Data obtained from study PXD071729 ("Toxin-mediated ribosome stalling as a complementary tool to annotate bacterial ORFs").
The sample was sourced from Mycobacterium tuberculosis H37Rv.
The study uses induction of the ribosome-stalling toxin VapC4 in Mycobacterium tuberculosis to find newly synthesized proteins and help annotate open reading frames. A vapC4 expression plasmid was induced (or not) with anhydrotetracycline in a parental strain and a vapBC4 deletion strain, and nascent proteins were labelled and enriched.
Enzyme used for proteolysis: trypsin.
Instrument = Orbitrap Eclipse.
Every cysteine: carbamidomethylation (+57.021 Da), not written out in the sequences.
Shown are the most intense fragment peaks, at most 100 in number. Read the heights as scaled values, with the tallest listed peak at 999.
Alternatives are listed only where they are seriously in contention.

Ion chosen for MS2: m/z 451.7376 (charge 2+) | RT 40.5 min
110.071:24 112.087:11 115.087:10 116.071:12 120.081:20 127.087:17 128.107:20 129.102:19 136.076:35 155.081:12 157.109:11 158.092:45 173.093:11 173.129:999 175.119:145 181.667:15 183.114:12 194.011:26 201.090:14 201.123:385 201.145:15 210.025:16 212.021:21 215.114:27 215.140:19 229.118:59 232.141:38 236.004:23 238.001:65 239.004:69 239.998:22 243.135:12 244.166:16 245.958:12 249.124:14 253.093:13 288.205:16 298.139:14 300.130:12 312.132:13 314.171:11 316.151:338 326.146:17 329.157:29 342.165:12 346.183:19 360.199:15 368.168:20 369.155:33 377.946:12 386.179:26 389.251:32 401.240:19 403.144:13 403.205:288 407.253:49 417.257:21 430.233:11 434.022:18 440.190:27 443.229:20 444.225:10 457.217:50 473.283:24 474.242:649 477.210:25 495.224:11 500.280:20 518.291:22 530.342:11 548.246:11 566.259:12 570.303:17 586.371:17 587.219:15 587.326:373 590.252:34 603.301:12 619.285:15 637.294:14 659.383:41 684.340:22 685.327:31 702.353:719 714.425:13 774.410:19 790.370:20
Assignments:
175.119 → y1 +R
232.141 → y2 +G
346.183 → y3 +N
403.205 → y4 +G
474.242 → y5 +A
587.326 → y6 +I
702.353 → y7 +D
201.123 → b2 +SL
316.151 → b3 +D
157.109 → y1-H2O
158.092 → y1-NH3
215.114 → y2-NH3
329.157 → y3-NH3
386.179 → y4-NH3
457.217 → y5-NH3
570.303 → y6-NH3
684.340 → y7-H2O
685.327 → y7-NH3
183.114 → b2-H2O
298.139 → b3-H2O
173.129 → a2
443.229 → precursor-NH3++
229.118 → int LD
300.130 → int AGNG
112.087 → Imm-R-NH3
Shortlist:
1. SLDIAGNGR - near certain, 99%
PTMs: none
Calculated mass: 901.4617 Da
Share of listed intensity explained: 78%
Bonds covered: 7 of 8
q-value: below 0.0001
Protein: ESX-3 secretion system protein EccA3 (eccA3, P9WPI3)
Probable second peptide in the scan: STQLLAGGR (2+, m/z 451.76): y4 360.199, b4 430.233, y5 473.283, y6 586.371, y7 714.425